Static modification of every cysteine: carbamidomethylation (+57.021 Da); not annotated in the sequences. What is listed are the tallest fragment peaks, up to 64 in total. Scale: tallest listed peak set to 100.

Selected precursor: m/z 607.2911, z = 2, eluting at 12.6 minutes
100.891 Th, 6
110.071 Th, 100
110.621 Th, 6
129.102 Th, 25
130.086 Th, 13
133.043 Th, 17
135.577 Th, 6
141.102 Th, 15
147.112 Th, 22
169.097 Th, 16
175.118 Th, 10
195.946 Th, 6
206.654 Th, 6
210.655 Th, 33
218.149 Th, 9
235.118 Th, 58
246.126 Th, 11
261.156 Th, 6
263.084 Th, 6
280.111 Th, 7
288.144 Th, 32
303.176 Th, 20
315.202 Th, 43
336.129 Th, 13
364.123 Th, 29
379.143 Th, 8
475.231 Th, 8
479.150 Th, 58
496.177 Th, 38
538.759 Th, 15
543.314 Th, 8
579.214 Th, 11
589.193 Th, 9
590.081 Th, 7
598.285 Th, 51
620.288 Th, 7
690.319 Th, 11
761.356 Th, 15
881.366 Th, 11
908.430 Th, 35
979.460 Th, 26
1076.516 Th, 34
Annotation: 110.071 -> immonium H, 129.102 -> y1-H2O, 130.086 -> y1-NH3, 133.043 -> immonium C(cam), 141.102 -> int PA-CO, 147.112 -> y1, 169.097 -> int PA, 218.149 -> y2, 235.118 -> b2, 288.144 -> b3-H2O, 315.202 -> y3, 475.231 -> y4, 538.759 -> y10 2+, 598.285 -> precursor-H2O 2+, 620.288 -> b6-H2O, 690.319 -> y6, 761.356 -> y7, 881.366 -> b8-H2O, 908.430 -> y8, 979.460 -> y9, 1076.516 -> y10
Likeliest peptide: HPAFANTCPAK, almost certain
Modifications: only the fixed ones | Formula: C53H80N16O15S | Backbone bonds with an ion: 9 of 10 | Observed mass: 1212.568 Da

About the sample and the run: Sample: Actinia fragacea. The peptides result from digestion with trypsin. What were the spectra measured on? Q Exactive HF.